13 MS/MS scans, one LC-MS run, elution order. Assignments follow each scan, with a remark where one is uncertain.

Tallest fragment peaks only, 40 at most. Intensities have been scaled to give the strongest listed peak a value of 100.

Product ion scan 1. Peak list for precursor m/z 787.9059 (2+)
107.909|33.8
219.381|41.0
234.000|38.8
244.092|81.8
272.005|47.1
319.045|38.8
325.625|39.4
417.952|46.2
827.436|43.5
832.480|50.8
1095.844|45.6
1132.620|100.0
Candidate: DAGAQTAQVETVEKK (confidence 60%)
Peak annotations:
107.909|33.8 "?"
219.381|41.0 "?"
234.000|38.8 "?"
244.092|81.8 "b3+"
272.005|47.1 "?"
319.045|38.8 "?"
325.625|39.4 "?"
417.952|46.2 "?"
827.436|43.5 "?"
832.480|50.8 "y7+"
1095.844|45.6 "?"
1132.620|100.0 "y10+"

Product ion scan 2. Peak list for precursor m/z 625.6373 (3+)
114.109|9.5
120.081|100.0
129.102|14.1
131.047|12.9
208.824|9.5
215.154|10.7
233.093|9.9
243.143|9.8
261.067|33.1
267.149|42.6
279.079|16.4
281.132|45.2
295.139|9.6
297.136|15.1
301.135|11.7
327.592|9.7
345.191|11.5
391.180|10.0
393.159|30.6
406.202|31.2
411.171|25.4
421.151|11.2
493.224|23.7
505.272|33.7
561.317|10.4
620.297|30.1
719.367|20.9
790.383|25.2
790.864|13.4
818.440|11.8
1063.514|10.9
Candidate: FFSNTSKDEVVDVGSSR with an M+1 precursor (confidence 90%)
Residues whose order the peaks leave open: S3-E9, G14-R17
Peak annotations:
114.109|9.5 "?"
120.081|100.0 "imm. F"
129.102|14.1 "?"
131.047|12.9 "?"
208.824|9.5 "?"
215.154|10.7 "?"
233.093|9.9 "?"
243.143|9.8 "?"
261.067|33.1 "?"
267.149|42.6 "a2+"
279.079|16.4 "?"
281.132|45.2 "?"
295.139|9.6 "b2+"
297.136|15.1 "?"
301.135|11.7 "?"
327.592|9.7 "?"
345.191|11.5 "?"
391.180|10.0 "?"
393.159|30.6 "?"
406.202|31.2 "y4+"
411.171|25.4 "?"
421.151|11.2 "?"
493.224|23.7 "?"
505.272|33.7 "y5+"
561.317|10.4 "?"
620.297|30.1 "y6+"
719.367|20.9 "y7+"
790.383|25.2 "y15++"
790.864|13.4 "?"
818.440|11.8 "y8+"
1063.514|10.9 "?"

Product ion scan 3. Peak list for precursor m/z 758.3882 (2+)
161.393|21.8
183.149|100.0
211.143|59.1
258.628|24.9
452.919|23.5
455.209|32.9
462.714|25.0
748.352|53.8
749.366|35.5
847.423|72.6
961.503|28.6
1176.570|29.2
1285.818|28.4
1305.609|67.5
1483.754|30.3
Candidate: PLEDTIVNTGEATR (confidence 90%)
Residues whose order the peaks leave open: P1-L2, T5-I6, N8-R14
Peak annotations:
161.393|21.8 "?"
183.149|100.0 "a2+"
211.143|59.1 "b2+"
258.628|24.9 "?"
452.919|23.5 "?"
455.209|32.9 "b4+"
462.714|25.0 "?"
748.352|53.8 "y7+"
749.366|35.5 "precursor-H2O++"
847.423|72.6 "y8+"
961.503|28.6 "?"
1176.570|29.2 "y11+"
1285.818|28.4 "?"
1305.609|67.5 "y12+"
1483.754|30.3 "?"

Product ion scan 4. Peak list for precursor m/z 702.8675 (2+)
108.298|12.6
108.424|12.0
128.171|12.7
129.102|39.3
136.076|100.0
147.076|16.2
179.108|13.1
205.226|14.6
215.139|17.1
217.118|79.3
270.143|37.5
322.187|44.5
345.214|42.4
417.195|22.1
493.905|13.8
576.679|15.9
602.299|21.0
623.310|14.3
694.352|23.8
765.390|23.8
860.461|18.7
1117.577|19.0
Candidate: SSIEQDISTVKPT (confidence 90%)
Peptide ends: one end was not made by the enzyme; Residues whose order the peaks leave open: S1-I3, D6-V10, P12-T13
Peak annotations:
108.298|12.6 "?"
108.424|12.0 "?"
128.171|12.7 "?"
129.102|39.3 "?"
136.076|100.0 "?"
147.076|16.2 "a2+"
179.108|13.1 "?"
205.226|14.6 "?"
215.139|17.1 "?"
217.118|79.3 "y2+"
270.143|37.5 "b3-H2O+"
322.187|44.5 "?"
345.214|42.4 "y3+"
417.195|22.1 "b4+"
493.905|13.8 "?"
576.679|15.9 "?"
602.299|21.0 "?"
623.310|14.3 "?"
694.352|23.8 "precursor-NH3++"
765.390|23.8 "?"
860.461|18.7 "y8+"
1117.577|19.0 "y10+"

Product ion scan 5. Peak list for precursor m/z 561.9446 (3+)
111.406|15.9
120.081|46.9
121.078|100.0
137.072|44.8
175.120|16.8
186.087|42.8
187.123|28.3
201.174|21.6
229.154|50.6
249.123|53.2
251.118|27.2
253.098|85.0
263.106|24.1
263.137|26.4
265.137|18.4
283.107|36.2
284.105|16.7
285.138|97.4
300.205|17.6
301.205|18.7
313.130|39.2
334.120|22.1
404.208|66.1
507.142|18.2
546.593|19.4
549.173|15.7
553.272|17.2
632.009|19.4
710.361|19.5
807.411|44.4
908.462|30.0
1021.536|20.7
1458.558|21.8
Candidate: ANFDDVLTPPDHVSR with an M+1 precursor (confidence 90%)
Residues whose order the peaks leave open: A1-N2, F3-V6, P10-S14
Peak annotations:
111.406|15.9 "?"
120.081|46.9 "imm. F"
121.078|100.0 "?"
137.072|44.8 "?"
175.120|16.8 "y1+"
186.087|42.8 "b2+"
187.123|28.3 "?"
201.174|21.6 "?"
229.154|50.6 "?"
249.123|53.2 "?"
251.118|27.2 "?"
253.098|85.0 "?"
263.106|24.1 "?"
263.137|26.4 "?"
265.137|18.4 "?"
283.107|36.2 "?"
284.105|16.7 "?"
285.138|97.4 "?"
300.205|17.6 "?"
301.205|18.7 "?"
313.130|39.2 "?"
334.120|22.1 "?"
404.208|66.1 "y7++"
507.142|18.2 "?"
546.593|19.4 "?"
549.173|15.7 "?"
553.272|17.2 "?"
632.009|19.4 "?"
710.361|19.5 "y6+"
807.411|44.4 "y7+"
908.462|30.0 "y8+"
1021.536|20.7 "y9+"
1458.558|21.8 "?"

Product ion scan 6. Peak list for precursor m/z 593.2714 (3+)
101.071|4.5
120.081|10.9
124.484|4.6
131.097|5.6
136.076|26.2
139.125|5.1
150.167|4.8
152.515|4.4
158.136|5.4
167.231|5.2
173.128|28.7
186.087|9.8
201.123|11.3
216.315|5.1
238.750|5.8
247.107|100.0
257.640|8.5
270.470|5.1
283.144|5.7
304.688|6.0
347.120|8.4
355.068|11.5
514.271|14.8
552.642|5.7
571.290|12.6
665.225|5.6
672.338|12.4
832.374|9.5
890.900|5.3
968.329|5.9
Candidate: TVFYAEYAC[+57.0215]TGPGANR with an M+1 precursor (confidence 90%)
Residues whose order the peaks leave open: T1-V2, F3-A8, P12-R16
Peak annotations:
101.071|4.5 "?"
120.081|10.9 "imm. F"
124.484|4.6 "?"
131.097|5.6 "?"
136.076|26.2 "imm. Y"
139.125|5.1 "?"
150.167|4.8 "?"
152.515|4.4 "?"
158.136|5.4 "?"
167.231|5.2 "?"
173.128|28.7 "a2+"
186.087|9.8 "?"
201.123|11.3 "b2+"
216.315|5.1 "?"
238.750|5.8 "?"
247.107|100.0 "?"
257.640|8.5 "y5++"
270.470|5.1 "?"
283.144|5.7 "?"
304.688|6.0 "?"
347.120|8.4 "?"
355.068|11.5 "?"
514.271|14.8 "y5+"
552.642|5.7 "?"
571.290|12.6 "y6+"
665.225|5.6 "?"
672.338|12.4 "y7+"
832.374|9.5 "y8+"
890.900|5.3 "?"
968.329|5.9 "?"

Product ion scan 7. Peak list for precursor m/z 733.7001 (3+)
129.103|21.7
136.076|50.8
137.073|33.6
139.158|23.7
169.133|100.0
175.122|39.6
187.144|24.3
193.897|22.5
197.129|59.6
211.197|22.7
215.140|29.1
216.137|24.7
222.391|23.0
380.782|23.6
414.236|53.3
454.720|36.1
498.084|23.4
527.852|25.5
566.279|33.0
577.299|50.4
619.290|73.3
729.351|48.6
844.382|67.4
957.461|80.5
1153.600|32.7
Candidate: LTSFHEQTTPVIDYYQQK with an M+1 precursor (confidence 90%)
Residues whose order the peaks leave open: L1-T2, S3-T9, P10-V11, Y14-K18
Peak annotations:
129.103|21.7 "y1-H2O+"
136.076|50.8 "imm. Y"
137.073|33.6 "?"
139.158|23.7 "?"
169.133|100.0 "?"
175.122|39.6 "?"
187.144|24.3 "a2+"
193.897|22.5 "?"
197.129|59.6 "b2-H2O+"
211.197|22.7 "?"
215.140|29.1 "b2+"
216.137|24.7 "?"
222.391|23.0 "?"
380.782|23.6 "?"
414.236|53.3 "?"
454.720|36.1 "?"
498.084|23.4 "?"
527.852|25.5 "?"
566.279|33.0 "?"
577.299|50.4 "y9++"
619.290|73.3 "?"
729.351|48.6 "y5+"
844.382|67.4 "y6+"
957.461|80.5 "y7+"
1153.600|32.7 "y9+"

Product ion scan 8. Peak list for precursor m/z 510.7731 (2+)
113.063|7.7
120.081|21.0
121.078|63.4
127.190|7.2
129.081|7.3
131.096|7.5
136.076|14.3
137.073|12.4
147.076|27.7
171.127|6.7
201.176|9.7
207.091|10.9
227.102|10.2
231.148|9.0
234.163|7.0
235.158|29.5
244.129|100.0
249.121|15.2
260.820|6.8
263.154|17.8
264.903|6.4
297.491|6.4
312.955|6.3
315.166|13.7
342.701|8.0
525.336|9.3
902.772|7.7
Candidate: SGVYSVIAPQ (confidence 40%)
Peak annotations:
113.063|7.7 "?"
120.081|21.0 "?"
121.078|63.4 "?"
127.190|7.2 "?"
129.081|7.3 "?"
131.096|7.5 "?"
136.076|14.3 "imm. Y"
137.073|12.4 "?"
147.076|27.7 "y1+"
171.127|6.7 "?"
201.176|9.7 "?"
207.091|10.9 "?"
227.102|10.2 "y2-NH3+"
231.148|9.0 "?"
234.163|7.0 "?"
235.158|29.5 "?"
244.129|100.0 "b3+"
249.121|15.2 "?"
260.820|6.8 "?"
263.154|17.8 "?"
264.903|6.4 "?"
297.491|6.4 "?"
312.955|6.3 "?"
315.166|13.7 "y3+"
342.701|8.0 "?"
525.336|9.3 "?"
902.772|7.7 "?"

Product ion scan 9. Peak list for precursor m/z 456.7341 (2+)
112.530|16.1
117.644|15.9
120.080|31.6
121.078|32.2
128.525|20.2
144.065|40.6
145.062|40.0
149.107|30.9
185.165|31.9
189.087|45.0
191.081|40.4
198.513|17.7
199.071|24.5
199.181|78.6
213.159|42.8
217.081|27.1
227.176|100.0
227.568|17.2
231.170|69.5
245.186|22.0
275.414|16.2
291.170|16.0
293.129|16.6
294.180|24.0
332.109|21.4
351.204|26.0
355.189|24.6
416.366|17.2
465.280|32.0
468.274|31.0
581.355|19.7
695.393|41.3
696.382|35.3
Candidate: SEDLHRR (confidence 90%)
Peptide ends: one end was not made by the enzyme; Residues whose order the peaks leave open: S1-E2, H5-R7
Peak annotations:
112.530|16.1 "?"
117.644|15.9 "?"
120.080|31.6 "?"
121.078|32.2 "?"
128.525|20.2 "?"
144.065|40.6 "?"
145.062|40.0 "?"
149.107|30.9 "?"
185.165|31.9 "?"
189.087|45.0 "a2+"
191.081|40.4 "?"
198.513|17.7 "?"
199.071|24.5 "b2-H2O+"
199.181|78.6 "?"
213.159|42.8 "?"
217.081|27.1 "b2+"
227.176|100.0 "?"
227.568|17.2 "?"
231.170|69.5 "?"
245.186|22.0 "?"
275.414|16.2 "?"
291.170|16.0 "?"
293.129|16.6 "?"
294.180|24.0 "?"
332.109|21.4 "b3+"
351.204|26.0 "?"
355.189|24.6 "?"
416.366|17.2 "?"
465.280|32.0 "?"
468.274|31.0 "y3+"
581.355|19.7 "y4+"
695.393|41.3 "?"
696.382|35.3 "y5+"

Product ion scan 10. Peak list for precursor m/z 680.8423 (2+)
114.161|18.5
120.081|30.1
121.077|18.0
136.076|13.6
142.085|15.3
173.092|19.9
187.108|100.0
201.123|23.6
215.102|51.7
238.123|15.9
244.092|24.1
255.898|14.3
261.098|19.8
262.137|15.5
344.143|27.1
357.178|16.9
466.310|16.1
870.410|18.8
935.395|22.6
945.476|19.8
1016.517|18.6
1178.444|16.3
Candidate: DVEAEVNDILDK with an M+1 precursor (confidence 75%)
Peak annotations:
114.161|18.5 "?"
120.081|30.1 "?"
121.077|18.0 "?"
136.076|13.6 "?"
142.085|15.3 "?"
173.092|19.9 "?"
187.108|100.0 "a2+"
201.123|23.6 "?"
215.102|51.7 "b2+"
238.123|15.9 "?"
244.092|24.1 "?"
255.898|14.3 "?"
261.098|19.8 "?"
262.137|15.5 "y2+"
344.143|27.1 "b3+"
357.178|16.9 "?"
466.310|16.1 "?"
870.410|18.8 "?"
935.395|22.6 "?"
945.476|19.8 "y8+"
1016.517|18.6 "y9+"
1178.444|16.3 "?"

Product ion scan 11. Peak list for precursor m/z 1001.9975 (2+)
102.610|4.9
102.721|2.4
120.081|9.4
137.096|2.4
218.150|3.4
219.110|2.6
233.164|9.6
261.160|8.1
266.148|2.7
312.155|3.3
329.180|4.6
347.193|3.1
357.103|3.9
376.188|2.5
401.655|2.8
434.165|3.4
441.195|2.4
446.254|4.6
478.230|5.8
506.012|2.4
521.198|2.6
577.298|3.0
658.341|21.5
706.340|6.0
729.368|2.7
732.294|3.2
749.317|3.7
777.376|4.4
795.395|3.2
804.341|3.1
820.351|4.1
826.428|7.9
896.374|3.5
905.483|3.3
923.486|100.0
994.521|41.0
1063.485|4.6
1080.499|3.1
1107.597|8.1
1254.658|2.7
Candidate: LFDSN[+0.9840]GNFIAPPAPDVEAK (confidence 85%) or LFDSNGN[+0.9840]FIAPPAPDVEAK (confidence 10%)
These differ only in where the modification sits.
Residues whose order the peaks leave open: L1-F2, S4-N7, P14-D15, A18-K19
Peak annotations (first sequence):
102.610|4.9 "?"
102.721|2.4 "?"
120.081|9.4 "imm. F"
137.096|2.4 "?"
218.150|3.4 "y2+"
219.110|2.6 "?"
233.164|9.6 "a2+"
261.160|8.1 "b2+"
266.148|2.7 "internal APP"
312.155|3.3 "internal PDV"
329.180|4.6 "y3-H2O+"
347.193|3.1 "y3+"
357.103|3.9 "?"
376.188|2.5 "b3+"
401.655|2.8 "?"
434.165|3.4 "internal N[+0.9840]GNF"
441.195|2.4 "internal PDVE"
446.254|4.6 "y4+"
478.230|5.8 "internal PPAPD"
506.012|2.4 "?"
521.198|2.6 "?"
577.298|3.0 "internal PPAPDV"
658.341|21.5 "y6+"
706.340|6.0 "?"
729.368|2.7 "y7+"
732.294|3.2 "b7-NH3+"
749.317|3.7 "b7+"
777.376|4.4 "?"
795.395|3.2 "?"
804.341|3.1 "?"
820.351|4.1 "?"
826.428|7.9 "y8+"
896.374|3.5 "b8+"
905.483|3.3 "y9-H2O+"
923.486|100.0 "y9+"
994.521|41.0 "y10+"
1063.485|4.6 "b10-NH3+"
1080.499|3.1 "b10+"
1107.597|8.1 "y11+"
1254.658|2.7 "y12+"

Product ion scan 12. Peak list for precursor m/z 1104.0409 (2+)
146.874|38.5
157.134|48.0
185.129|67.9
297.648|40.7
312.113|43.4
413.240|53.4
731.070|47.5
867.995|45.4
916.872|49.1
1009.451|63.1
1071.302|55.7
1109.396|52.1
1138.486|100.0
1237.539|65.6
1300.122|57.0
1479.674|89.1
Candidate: ALVEQWLEVEGQNFNAAC[+57.0215]K with an M+1 precursor (confidence 90%)
Residues whose order the peaks leave open: A1-L2, V3-E4, Q5-W6, L7-E8, G11-K19
Peak annotations:
146.874|38.5 "?"
157.134|48.0 "a2+"
185.129|67.9 "b2+"
297.648|40.7 "?"
312.113|43.4 "?"
413.240|53.4 "b4+"
731.070|47.5 "?"
867.995|45.4 "?"
916.872|49.1 "?"
1009.451|63.1 "y9+"
1071.302|55.7 "?"
1109.396|52.1 "?"
1138.486|100.0 "y10+"
1237.539|65.6 "y11+"
1300.122|57.0 "?"
1479.674|89.1 "y13+"

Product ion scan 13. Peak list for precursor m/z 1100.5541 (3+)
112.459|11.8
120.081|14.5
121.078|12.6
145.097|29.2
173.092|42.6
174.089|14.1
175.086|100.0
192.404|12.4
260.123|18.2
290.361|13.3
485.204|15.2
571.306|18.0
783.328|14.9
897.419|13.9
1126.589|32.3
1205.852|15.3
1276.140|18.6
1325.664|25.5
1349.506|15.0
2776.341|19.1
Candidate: TASEGGFVNNAVATAAVLEANSVDIN[+0.9840]GRPYYK (confidence 35%) or TASEGGFVNNAVATAAVLEAN[+0.9840]SVDINGRPYYK (confidence 10%)
These differ only in where the modification sits.
Peak annotations (first sequence):
112.459|11.8 "?"
120.081|14.5 "imm. F"
121.078|12.6 "?"
145.097|29.2 "a2+"
173.092|42.6 "b2+"
174.089|14.1 "?"
175.086|100.0 "?"
192.404|12.4 "?"
260.123|18.2 "b3+"
290.361|13.3 "?"
485.204|15.2 "?"
571.306|18.0 "?"
783.328|14.9 "?"
897.419|13.9 "?"
1126.589|32.3 "y21++"
1205.852|15.3 "?"
1276.140|18.6 "y24++"
1325.664|25.5 "y25++"
1349.506|15.0 "?"
2776.341|19.1 "?"

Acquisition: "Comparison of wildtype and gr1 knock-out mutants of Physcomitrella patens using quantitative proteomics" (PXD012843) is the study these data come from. The specimen is from Physcomitrium patens. The study asks how loss of the plastid/mitochondrial glutathione reductase GR1 affects the moss proteome and redox balance. Wild-type background (redox sensor line) and gr1 knockout protonema were metabolically labelled with 15N and mixed, under low light or after 1 h of high light, with one label swap per light condition. Conditions of this sample: material: protonema; treatment: high light; time: 1 h; mixed genotypes: wild type background (plastid roGFP2 sensor line) and gr1 knockout. The digesting enzyme was trypsin. Mass spectrometer Q Exactive, fragmentation HCD.